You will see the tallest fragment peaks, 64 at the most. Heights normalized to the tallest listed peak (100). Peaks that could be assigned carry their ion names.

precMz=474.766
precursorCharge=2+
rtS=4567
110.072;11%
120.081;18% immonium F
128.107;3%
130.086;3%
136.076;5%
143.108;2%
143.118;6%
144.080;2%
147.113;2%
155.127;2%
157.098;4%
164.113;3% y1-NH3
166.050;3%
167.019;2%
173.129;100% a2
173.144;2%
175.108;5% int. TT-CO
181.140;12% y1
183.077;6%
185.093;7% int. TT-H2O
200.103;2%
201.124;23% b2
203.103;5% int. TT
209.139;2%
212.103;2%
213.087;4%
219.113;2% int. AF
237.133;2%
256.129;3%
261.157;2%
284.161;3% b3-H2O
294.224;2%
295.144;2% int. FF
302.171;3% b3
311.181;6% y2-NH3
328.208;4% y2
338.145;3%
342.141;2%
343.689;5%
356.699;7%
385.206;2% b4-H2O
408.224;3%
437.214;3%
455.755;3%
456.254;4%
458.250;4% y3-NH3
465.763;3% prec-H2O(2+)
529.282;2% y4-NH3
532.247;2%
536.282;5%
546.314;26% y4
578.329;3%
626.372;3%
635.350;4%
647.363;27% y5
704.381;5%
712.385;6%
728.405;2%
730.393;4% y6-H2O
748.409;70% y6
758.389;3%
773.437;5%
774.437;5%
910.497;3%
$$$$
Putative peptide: SLTTAFFR(+6), probability 0.99
Mods: a heavy SILAC label on R8
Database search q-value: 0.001
Observed mass: 947.517 Da
Residues whose order the peaks leave open: S1-L2, A5-F6

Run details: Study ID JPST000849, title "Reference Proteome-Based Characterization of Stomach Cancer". Sample origin: Homo sapiens. Conditions of this sample: strain: SNU-1; material: cells; health: stomach cancer; fraction: fraction 7. For digestion, trypsin was used. For these measurements the instrument was Q Exactive and fragmentation was done by HCD.